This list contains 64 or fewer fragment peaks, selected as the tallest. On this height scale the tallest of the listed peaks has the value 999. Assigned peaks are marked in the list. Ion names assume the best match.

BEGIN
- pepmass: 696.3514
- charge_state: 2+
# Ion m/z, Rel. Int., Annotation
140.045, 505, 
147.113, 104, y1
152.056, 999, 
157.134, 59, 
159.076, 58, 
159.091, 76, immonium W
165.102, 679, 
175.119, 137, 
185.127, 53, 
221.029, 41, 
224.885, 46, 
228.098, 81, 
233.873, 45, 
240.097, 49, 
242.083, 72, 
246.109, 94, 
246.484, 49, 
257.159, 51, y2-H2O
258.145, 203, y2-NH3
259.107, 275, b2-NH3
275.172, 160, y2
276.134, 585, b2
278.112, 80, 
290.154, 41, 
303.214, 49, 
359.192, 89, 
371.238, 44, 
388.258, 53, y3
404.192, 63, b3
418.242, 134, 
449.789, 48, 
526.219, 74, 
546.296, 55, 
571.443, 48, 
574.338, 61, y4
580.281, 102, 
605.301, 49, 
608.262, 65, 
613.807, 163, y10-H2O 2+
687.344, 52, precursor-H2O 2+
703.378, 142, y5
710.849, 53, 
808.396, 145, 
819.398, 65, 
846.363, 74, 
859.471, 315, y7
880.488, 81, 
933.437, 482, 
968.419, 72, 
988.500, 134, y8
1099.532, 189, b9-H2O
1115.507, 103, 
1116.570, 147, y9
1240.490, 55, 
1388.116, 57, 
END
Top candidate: FQQEGVEWLQK
Certainty: near certain
Explained intensity: 36%; Cleavages seen: 8 of 10; Protein match: DNA repair and recombination protein RAD54-like (csb-1, Q93781); Residues: 197-207; Protein's organism: Caenorhabditis elegans

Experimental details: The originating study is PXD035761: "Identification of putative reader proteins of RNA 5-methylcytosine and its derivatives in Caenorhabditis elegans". In terms of species, the sample is from Caenorhabditis elegans. Sample details: material: whole worm lysate, RNA bait pulldown; time: gravid adult; medium: NGM plates with E. coli HB101. The digest was prepared with trypsin. Mass spectrometer: Q Exactive. Fragments with a clear isotope pattern were recalculated as singly charged ions.